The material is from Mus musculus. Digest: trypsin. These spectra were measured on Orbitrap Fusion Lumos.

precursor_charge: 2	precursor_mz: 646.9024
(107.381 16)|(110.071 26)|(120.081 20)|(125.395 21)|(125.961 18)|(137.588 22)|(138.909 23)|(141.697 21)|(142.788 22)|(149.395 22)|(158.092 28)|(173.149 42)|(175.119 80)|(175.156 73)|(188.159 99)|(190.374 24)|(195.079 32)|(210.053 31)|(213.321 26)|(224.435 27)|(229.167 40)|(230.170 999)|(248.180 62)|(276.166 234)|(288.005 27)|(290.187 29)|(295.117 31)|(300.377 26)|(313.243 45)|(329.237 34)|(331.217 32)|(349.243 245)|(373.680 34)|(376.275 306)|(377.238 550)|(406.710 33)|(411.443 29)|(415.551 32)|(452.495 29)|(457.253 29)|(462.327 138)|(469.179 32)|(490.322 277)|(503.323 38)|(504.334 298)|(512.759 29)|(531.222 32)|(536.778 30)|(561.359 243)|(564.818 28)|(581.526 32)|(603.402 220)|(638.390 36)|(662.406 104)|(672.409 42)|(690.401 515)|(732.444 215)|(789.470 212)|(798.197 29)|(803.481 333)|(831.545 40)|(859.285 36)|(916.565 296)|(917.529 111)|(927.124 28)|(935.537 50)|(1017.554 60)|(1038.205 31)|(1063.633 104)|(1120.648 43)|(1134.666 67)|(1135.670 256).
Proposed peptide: [TMT6plex]-FIAEVQK[TMT6plex]
Confidence in the match: high
Chemical formula: C55[13C]8H103N11[15N]2O15; Calculated monoisotopic mass: 1291.7906 Da; Backbone bonds with an ion: 6 of 6; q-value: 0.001
Identified fragments: immonium F (120.081), cleaved tag (230.170), a1 (349.243), y1 (376.275), b1 (377.238), a2 (462.327), b2 (490.322), y2 (504.334), b3 (561.359), y3 (603.402), prec-NH3 2+ (638.390), a4 (662.406), b4 (690.401), y4 (732.444), b5 (789.470), y5 (803.481), y6 (916.565), b6 (917.529)